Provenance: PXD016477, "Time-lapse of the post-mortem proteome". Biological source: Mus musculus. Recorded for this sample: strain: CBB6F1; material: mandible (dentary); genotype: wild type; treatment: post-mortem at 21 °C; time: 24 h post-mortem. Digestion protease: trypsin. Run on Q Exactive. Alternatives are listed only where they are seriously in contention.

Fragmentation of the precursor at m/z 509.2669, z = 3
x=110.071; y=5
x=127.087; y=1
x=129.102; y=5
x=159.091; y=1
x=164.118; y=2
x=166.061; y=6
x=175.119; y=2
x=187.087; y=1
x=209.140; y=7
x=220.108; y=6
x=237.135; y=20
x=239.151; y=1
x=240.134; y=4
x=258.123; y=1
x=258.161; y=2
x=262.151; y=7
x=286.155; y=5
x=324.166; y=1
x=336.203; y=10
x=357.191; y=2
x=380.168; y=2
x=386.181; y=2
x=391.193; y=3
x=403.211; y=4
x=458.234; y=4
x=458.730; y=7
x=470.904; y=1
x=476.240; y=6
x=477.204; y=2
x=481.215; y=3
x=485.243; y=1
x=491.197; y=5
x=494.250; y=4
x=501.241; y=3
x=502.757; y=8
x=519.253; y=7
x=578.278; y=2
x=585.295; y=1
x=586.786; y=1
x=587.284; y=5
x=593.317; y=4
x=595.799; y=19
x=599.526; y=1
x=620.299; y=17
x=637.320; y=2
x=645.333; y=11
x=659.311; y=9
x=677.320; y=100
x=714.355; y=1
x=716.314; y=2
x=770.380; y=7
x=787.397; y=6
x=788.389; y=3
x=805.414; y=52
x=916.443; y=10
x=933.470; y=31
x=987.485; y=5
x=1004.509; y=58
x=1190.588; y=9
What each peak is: y1 (175.119), y2 (262.151), y3 (391.193), y4 (519.253), y5 (620.299), y6 (677.320), y7 (805.414), y7++ (403.211), y8 (933.470), y9 (1004.509), y9++ (502.757), y10 (1190.588), y10++ (595.799), y11++ (645.333), b2 (237.135), b3 (336.203), b5 (593.317), y4-H2O (501.241), y6-H2O (659.311), y7-H2O (787.397), y7-NH3 (788.389), y8-NH3 (916.443), y8-H2O++ (458.234), y8-NH3++ (458.730), y9-NH3 (987.485), y9-NH3++ (494.250), y10-NH3++ (587.284), a2 (209.140), int. WA (258.123), int. VW-CO (258.161), int. VW (286.155), int. VWA (357.191), int. WAQ (386.181), imm H (110.071), imm W (159.091)
Match: VHVWAQKGTQESR (prob. 99%)
Elemental formula: C66H104N22O20 | Matched intensity: 87% | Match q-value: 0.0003